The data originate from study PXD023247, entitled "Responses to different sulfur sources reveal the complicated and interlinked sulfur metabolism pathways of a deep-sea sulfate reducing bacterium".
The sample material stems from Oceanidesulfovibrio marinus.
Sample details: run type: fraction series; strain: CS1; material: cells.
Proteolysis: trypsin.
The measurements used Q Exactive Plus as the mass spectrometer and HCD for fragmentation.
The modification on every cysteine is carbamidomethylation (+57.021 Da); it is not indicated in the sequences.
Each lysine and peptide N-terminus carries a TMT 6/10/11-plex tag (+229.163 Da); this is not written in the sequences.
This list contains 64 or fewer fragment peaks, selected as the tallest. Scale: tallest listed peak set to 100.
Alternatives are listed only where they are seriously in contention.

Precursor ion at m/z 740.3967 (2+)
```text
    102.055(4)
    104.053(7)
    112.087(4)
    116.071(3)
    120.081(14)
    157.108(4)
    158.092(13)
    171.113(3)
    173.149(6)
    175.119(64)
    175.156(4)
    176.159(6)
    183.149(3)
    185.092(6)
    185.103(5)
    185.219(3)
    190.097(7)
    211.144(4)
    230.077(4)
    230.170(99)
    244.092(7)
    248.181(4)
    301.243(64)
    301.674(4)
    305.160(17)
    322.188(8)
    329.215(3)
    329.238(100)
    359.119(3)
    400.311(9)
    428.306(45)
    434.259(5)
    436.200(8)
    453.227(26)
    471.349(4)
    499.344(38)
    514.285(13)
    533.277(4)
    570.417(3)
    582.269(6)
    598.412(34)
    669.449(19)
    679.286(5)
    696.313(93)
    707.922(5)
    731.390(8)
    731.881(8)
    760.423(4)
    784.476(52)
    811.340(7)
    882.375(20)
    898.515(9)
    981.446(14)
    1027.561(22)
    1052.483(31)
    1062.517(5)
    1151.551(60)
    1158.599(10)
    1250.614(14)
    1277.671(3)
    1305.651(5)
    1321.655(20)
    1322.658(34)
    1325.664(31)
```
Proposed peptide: VVAVADNEMFR
Reliability: 99%
Mods: only the fixed ones
Formula: C62[13C]4H107N16[15N]O19S
Calculated mass: 1478.7754 Da
Precursor mass error: +2.3 ppm
Explained intensity: 83%
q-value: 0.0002
Protein match: Phosphoenolpyruvate synthase (DQK91_06945, A0A6P1ZK04)
Residues: 386-396
Species: Oceanidesulfovibrio marinus
Stretches of unproven order: none
Labelled peaks:
```text
    102.055(4) E immonium
    104.053(7) M immonium
    112.087(4) R-NH3 immonium
    116.071(3) none
    120.081(14) F immonium
    157.108(4) y1-H2O+
    158.092(13) y1-NH3+
    171.113(3) internal VA
    173.149(6) none
    175.119(64) y1+
    175.156(4) none
    176.159(6) none
    183.149(3) none
    185.092(6) none
    185.103(5) none
    185.219(3) none
    190.097(7) none
    211.144(4) none
    230.077(4) internal DN
    230.170(99) tag ion
    244.092(7) internal NE
    248.181(4) none
    301.243(64) a1+
    301.674(4) none
    305.160(17) y2-NH3+
    322.188(8) y2+
    329.215(3) none
    329.238(100) b1+
    359.119(3) internal DNE
    400.311(9) a2+
    428.306(45) b2+
    434.259(5) none
    436.200(8) y3-NH3+
    453.227(26) y3+
    471.349(4) a3+
    499.344(38) b3+
    514.285(13) none
    533.277(4) none
    570.417(3) a4+
    582.269(6) y4+
    598.412(34) b4+
    669.449(19) b5+
    679.286(5) y5-NH3+
    696.313(93) y5+
    707.922(5) none
    731.390(8) p-H2O++
    731.881(8) p-NH3++
    760.423(4) none
    784.476(52) b6+
    811.340(7) y6+
    882.375(20) y7+
    898.515(9) b7+
    981.446(14) y8+
    1027.561(22) b8+
    1052.483(31) y9+
    1062.517(5) none
    1151.551(60) y10+
    1158.599(10) b9+
    1250.614(14) none
    1277.671(3) none
    1305.651(5) none
    1321.655(20) none
    1322.658(34) none
    1325.664(31) none
```